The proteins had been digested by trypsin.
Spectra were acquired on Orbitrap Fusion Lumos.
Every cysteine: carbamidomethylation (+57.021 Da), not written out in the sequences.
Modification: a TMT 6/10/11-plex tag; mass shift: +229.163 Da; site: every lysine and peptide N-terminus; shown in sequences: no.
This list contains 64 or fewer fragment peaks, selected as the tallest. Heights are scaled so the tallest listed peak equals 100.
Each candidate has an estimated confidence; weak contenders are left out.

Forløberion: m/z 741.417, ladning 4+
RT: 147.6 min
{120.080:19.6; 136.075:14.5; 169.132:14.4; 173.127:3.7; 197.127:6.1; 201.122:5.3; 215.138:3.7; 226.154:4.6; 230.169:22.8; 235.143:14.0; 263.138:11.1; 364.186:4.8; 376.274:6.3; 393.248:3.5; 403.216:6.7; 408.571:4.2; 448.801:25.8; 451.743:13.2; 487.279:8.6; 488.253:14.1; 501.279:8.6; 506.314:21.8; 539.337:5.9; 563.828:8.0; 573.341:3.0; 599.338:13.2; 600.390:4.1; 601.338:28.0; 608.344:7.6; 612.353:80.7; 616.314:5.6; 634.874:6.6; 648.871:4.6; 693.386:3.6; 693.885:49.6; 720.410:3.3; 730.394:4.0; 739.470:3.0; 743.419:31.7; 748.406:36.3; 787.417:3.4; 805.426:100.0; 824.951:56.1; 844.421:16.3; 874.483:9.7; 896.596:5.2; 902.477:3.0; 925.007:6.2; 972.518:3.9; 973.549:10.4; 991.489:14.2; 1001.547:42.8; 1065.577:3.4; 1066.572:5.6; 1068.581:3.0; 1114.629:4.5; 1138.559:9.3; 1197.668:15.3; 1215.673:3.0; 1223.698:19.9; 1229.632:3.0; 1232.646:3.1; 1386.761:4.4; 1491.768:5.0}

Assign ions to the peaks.
- 805.426: b5
- 612.353: y6++
- 824.951: y9++
- 693.885: y7++
- 1001.547: b7
- 748.406: b4
- 743.419: y8++
- 601.338: b3
- 448.801: y3++
- 230.169: cleaved tag
- 506.314: y4++
- 1223.698: y6
- 120.080: immonium F
- 1197.668: b9-H2O
- 136.075: immonium Y
- 169.132: int. PV-CO
- 488.253: b2
- 235.143: int. VY-CO
- 263.138: int. VY
- 973.549: a7
- 874.483: y10++
- 563.828: y5++
- 376.274: y1
- 925.007: y11++
- 197.127: int. PV
- 539.337: y2
- 201.122: int. TV
- 896.596: y3
- 364.186: int. TVY
- 1114.629: b8
- 1386.761: y7
- 408.571: y6+++
- 730.394: b4-H2O
- 173.127: int. TV-CO
- 215.138: int. LT
- 787.417: b5-H2O
- 720.410: a4
- 1215.673: b9
- 902.477: b6
- 573.341: a3

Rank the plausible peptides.
* EEIFGPVLTVYVYPDDKYK (0.99)

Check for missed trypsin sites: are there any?
1: after K17.

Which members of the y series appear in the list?
y1, y2, y3, y4, y5, y6, y7, y8, y9, y10 and y11.